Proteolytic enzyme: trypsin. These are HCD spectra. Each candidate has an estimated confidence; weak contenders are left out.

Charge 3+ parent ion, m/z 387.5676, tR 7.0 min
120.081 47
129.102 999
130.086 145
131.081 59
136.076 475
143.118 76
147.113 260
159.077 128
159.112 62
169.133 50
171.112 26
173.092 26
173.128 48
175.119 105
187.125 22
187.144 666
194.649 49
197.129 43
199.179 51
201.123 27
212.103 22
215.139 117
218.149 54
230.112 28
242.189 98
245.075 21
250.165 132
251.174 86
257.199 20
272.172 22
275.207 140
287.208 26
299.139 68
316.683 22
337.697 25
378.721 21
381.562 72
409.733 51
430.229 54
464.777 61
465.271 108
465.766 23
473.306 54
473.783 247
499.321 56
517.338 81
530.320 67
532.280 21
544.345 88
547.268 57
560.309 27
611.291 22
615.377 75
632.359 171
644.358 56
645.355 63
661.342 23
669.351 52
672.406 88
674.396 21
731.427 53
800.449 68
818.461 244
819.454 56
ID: TLKSVDELKK (prob. 0.99)
Precursor error: -0.2 ppm
Share of listed intensity explained: 63%
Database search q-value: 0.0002
Order taken from the database: none
Matched peaks: 129.102: y1-H2O+; 187.144: a2+; 147.113: y1+; 473.783: y8++; 818.461: y7+; 632.359: y5+; 130.086: y1-NH3+; 275.207: y2+; 250.165: y4-H2O++; 215.139: b2+; 465.271: y8-NH3++; 517.338: y4+; 381.562: prec-H2O+++; 800.449: y7-H2O+; 530.320: y9++; 464.777: y8-H2O++; 499.321: y4-H2O+; 644.358: b6+; 430.229: int. KSVD; 731.427: y6+; 409.733: y7++; 194.649: y3++; 197.129: b2-H2O+; 316.683: y5++; 245.075: int. DE; 257.199: y2-H2O+